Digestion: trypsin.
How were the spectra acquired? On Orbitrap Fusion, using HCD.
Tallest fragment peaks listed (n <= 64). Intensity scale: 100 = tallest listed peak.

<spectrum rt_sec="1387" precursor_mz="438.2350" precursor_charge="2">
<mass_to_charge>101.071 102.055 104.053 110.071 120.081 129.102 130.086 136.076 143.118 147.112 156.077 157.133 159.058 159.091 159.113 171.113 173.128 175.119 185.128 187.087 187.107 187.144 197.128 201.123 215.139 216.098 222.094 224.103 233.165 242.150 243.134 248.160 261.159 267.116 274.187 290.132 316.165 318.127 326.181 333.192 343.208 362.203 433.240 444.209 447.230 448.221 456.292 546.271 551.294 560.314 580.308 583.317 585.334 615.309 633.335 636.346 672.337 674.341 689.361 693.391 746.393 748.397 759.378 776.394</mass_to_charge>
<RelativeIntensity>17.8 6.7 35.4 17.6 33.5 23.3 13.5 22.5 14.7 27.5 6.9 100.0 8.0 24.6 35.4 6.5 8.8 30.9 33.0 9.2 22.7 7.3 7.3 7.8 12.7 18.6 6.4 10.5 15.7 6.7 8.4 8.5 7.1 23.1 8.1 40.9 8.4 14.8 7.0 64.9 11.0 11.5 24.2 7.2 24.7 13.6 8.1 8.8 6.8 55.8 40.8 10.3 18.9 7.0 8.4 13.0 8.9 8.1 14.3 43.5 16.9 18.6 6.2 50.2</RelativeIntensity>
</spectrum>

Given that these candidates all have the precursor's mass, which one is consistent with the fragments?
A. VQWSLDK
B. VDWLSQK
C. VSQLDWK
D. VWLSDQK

VSQLDWK, candidate C.

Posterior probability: 0.98
Labelled peaks: y2 at 333.192, y6 at 776.394, a2 at 159.113, y1 at 147.112, imm W at 159.091, y1-18 at 129.102, b2 at 187.107, imm Q at 101.071, y5 at 689.361, y3 at 448.221, y1-17 at 130.086, y5-17 at 672.337, y2-17 at 316.165, int. SQLD at 444.209